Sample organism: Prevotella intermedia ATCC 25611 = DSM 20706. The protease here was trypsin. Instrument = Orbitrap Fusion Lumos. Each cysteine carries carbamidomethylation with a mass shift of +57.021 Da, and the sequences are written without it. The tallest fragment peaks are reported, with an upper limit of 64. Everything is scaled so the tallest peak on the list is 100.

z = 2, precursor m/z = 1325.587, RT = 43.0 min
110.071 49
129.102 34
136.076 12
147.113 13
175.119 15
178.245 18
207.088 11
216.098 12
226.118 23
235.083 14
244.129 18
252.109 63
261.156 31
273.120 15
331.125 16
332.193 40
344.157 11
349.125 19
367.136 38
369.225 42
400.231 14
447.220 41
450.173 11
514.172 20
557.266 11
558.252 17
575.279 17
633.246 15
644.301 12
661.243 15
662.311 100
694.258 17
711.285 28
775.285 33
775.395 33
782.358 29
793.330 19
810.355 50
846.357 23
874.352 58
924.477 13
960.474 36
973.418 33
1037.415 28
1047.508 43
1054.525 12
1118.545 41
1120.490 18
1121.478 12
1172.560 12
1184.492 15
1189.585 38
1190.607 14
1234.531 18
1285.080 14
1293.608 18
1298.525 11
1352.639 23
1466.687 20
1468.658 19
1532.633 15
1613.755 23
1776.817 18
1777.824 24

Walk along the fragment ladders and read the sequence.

Taking the precursor at m/z 1325.587 with its charge of 2+, we get a neutral mass of 2649.159 Da.

Beginning at water plus a proton (19.018), read the y ions from the C-terminus:
y1 147.113: +128.095 = K
y2 261.156: +114.043 = N
y3 332.193: +71.037 = A
y4 447.220: +115.027 = D
y5 575.279: +128.059 = Q
y6 662.311: +87.032 = S
y7 775.395: +113.084 = L/I
y9 960.474: +185.079 = a gap that may be A + N, or G + Q (this step gives no order)
y10 1047.508: +87.034 = S
y11 1118.545: +71.037 = A
y12 1189.585: +71.040 = A
y13 1352.639: +163.054 = Y
y14 1466.687: +114.048 = N
y15 1613.755: +147.068 = F
y16 1776.817: +163.062 = Y
Step from the last y ion to MH+: 873.35 = a gap of unknown composition

We read the b series from the N-terminus, starting from a proton (1.007):
b2 252.109: +251.102 = a gap that may be H + N (this step gives no order)
b3 367.136: +115.027 = D
b4 514.172: +147.036 = M(+15.99)
b5 661.243: +147.071 = F
b6 775.285: +114.042 = N
b7 874.352: +99.067 = V
b8 1037.415: +163.063 = Y
b9 1184.492: +147.077 = F
b10 1298.525: +114.033 = N
b12 1532.633: +234.108 = a gap that may be A + Y, or F + S, or H + P (this step gives no order)

From these steps alone: [251.102]DM(ox)FNVYFNYAAS[185.079]LSQDANK. Each L may be isoleucine.

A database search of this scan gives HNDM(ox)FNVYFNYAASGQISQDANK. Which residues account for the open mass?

Gap 251.102 -> HN (251.102)
Gap 185.079 -> GQ (185.080)
Total: 2649.155 Da calculated, 2649.159 Da from the precursor.

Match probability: 0.99
Fragment assignments:
* 110.071 = immonium H
* 129.102 = y1-H2O+
* 136.076 = immonium Y
* 147.113 = y1+
* 216.098 = SQ internal
* 235.083 = b2-NH3+
* 244.129 = y2-NH3+
* 252.109 = b2+
* 261.156 = y2+
* 273.120 = SGQ internal
* 331.125 = SQD internal
* 332.193 = y3+
* 344.157 = ASGQ internal
* 349.125 = b3-H2O+
* 367.136 = b3+
* 447.220 = y4+
* 450.173 = b4-CH4SO+
* 514.172 = b4+
* 557.266 = y5-H2O+
* 558.252 = y5-NH3+
* 575.279 = y5+
* 633.246 = a5+
* 644.301 = y6-H2O+
* 661.243 = b5+
* 662.311 = y6+
* 711.285 = b6-CH4SO+
* 775.285 = b6+
* 775.395 = y7+
* 793.330 = b13-H2O++
* 810.355 = b7-CH4SO+
* 846.357 = a7+
* 874.352 = b7+
* 960.474 = y9+
* 973.418 = b8-CH4SO+
* 1037.415 = b8+
* 1047.508 = y10+
* 1118.545 = y11+
* 1120.490 = b9-CH4SO+
* 1172.560 = y12-NH3+
* 1184.492 = b9+
* 1189.585 = y12+
* 1234.531 = b10-CH4SO+
* 1298.525 = b10+
* 1352.639 = y13+
* 1466.687 = y14+
* 1532.633 = b12+
* 1613.755 = y15+
* 1776.817 = y16+
* 1777.824 = y16+ isotope